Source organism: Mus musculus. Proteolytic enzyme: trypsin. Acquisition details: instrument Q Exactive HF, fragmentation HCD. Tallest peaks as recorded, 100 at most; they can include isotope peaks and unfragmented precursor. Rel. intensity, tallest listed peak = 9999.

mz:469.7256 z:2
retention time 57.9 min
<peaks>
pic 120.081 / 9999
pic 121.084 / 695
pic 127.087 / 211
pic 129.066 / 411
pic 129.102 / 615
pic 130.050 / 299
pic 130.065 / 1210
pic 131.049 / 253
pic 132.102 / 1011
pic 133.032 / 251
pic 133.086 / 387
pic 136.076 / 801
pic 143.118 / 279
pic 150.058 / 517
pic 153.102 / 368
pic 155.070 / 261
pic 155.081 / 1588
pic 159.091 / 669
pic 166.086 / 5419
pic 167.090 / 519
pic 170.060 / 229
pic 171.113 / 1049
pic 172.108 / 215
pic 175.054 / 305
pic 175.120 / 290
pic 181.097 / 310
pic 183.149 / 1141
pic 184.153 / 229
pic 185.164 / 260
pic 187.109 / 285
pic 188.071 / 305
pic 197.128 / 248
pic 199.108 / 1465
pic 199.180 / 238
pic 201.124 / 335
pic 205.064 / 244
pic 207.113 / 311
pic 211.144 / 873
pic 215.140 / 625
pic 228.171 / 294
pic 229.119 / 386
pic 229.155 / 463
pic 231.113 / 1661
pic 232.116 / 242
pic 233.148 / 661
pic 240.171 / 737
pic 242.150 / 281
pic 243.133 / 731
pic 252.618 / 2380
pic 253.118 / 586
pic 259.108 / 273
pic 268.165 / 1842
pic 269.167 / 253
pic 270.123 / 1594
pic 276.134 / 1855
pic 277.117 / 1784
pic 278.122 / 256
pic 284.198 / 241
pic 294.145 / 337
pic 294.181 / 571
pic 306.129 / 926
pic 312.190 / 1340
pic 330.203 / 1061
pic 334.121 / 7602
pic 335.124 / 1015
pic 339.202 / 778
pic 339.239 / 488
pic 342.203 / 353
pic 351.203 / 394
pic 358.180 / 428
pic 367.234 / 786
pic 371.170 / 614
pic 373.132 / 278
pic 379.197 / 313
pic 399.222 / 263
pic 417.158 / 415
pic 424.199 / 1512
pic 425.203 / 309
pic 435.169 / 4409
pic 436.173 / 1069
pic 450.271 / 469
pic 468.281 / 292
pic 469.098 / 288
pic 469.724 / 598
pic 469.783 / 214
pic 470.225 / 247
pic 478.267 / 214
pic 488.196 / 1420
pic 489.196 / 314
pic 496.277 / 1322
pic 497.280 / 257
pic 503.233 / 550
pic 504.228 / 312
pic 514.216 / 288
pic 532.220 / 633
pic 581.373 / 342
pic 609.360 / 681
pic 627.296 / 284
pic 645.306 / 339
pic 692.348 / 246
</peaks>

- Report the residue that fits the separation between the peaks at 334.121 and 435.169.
  The gap equals 101.048 and corresponds to threonine (T), which has a residue mass of 101.048.

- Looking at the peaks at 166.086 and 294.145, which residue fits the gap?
  The match is glutamine (Q): gap 128.059, residue mass 128.059.

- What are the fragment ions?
  166.086 -> y1 +F, 294.145 -> y2 +Q, 334.121 -> b2 +M[+15.9949]W, 435.169 -> b3 +T, 532.220 -> b4 +P, 645.306 -> b5 +L, 276.134 -> y2-H2O, 277.117 -> y2-NH3, 270.123 -> b2-CH4SO, 371.170 -> b3-CH4SO, 417.158 -> b3-H2O, 514.216 -> b4-H2O, 627.296 -> b5-H2O, 306.129 -> a2, 504.228 -> a4, 469.724 -> precursor++, 171.113 -> int(TP-CO), 181.097 -> int(TP-H2O), 183.149 -> int(PL-CO), 199.108 -> int(TP), 211.144 -> int(PL), 242.150 -> int(LQ), 294.181 -> int(TPL-H2O), 312.190 -> int(TPL), 339.202 -> int(PLQ), 120.081 -> F immonium, 159.091 -> W immonium, 121.084 -> F immonium iso1, 167.090 -> y1 iso1, 184.153 -> int(PL-CO) iso1, 278.122 -> y2-NH3 iso1, 335.124 -> b2 iso1, 436.173 -> b3 iso1, 470.225 -> precursor++ iso1

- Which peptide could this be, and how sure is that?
  M[+15.9949]WTPLQF, highly likely